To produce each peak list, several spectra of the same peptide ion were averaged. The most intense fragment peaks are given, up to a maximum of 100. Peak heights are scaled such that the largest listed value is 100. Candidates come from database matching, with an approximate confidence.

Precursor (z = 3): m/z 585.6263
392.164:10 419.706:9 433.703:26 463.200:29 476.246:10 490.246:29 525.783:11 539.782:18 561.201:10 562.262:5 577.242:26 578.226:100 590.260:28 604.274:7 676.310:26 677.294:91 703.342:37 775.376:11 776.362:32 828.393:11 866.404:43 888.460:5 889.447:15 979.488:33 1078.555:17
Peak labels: 392.164 y3 +GC[Carbamidomethyl]R | 463.200 y4 +A | 578.226 y5 +N[Deamidated] | 677.294 y6 +V | 776.362 y7 +V | 889.447 y8 +L | 828.393 y14²⁺ | 590.260 b5 | 703.342 b6 +I | 866.404 b7 +Y | 433.703 b7²⁺ | 979.488 b8 +L | 490.246 b8²⁺ | 1078.555 b9 +V | 539.782 b9²⁺ | 561.201 y5-NH3 | 562.262 a5
Sequence: VTDHHIYLVVN[Deamidated]AGC[Carbamidomethyl]R
Reliability: firm, 99%
Lower-ranked matches: n/a
Formula: C76H119N23O23S
Calculated mass: 1753.8570 Da
Explained intensity: 84%
Backbone bonds with an ion: 9 of 14

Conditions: The sample was taken from Zea mays. Tandem mass spectra were obtained by CID.